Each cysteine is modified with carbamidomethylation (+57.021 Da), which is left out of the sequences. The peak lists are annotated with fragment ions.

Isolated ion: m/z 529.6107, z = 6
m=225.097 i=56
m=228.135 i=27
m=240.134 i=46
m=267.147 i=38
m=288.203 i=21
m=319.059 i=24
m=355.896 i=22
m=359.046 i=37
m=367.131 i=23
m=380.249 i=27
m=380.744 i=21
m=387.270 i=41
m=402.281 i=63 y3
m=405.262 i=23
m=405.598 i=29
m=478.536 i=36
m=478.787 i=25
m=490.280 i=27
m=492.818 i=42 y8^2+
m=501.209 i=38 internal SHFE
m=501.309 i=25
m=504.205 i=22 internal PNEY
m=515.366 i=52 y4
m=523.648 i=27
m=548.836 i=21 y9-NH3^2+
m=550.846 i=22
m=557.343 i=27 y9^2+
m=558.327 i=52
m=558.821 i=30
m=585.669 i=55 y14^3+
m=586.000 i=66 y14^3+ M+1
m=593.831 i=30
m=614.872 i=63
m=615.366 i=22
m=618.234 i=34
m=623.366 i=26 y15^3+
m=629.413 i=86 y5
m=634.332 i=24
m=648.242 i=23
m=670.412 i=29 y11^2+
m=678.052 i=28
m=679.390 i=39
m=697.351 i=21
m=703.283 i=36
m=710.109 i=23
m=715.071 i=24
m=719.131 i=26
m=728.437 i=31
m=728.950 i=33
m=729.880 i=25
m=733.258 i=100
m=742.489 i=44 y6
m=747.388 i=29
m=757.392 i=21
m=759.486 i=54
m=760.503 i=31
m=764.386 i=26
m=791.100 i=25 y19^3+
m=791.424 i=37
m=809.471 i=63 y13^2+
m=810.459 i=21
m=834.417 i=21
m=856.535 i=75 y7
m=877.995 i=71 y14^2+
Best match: VAMSHFEPNEYIHYDLLEKNINIVRK (0.90)
Molecular formula: C144H222N38O41S; Backbone bonds with an ion: 12 of 25; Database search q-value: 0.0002; Protein: Aconitate hydratase, mitochondrial (ACO2, Q99798); Protein positions: 32-57; Protein's organism: Homo sapiens; Neutral mass: 3171.621 Da

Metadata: Species listed for the study: Homo sapiens and Mus musculus. Proteins were proteolysed with trypsin. Measured on Q Exactive.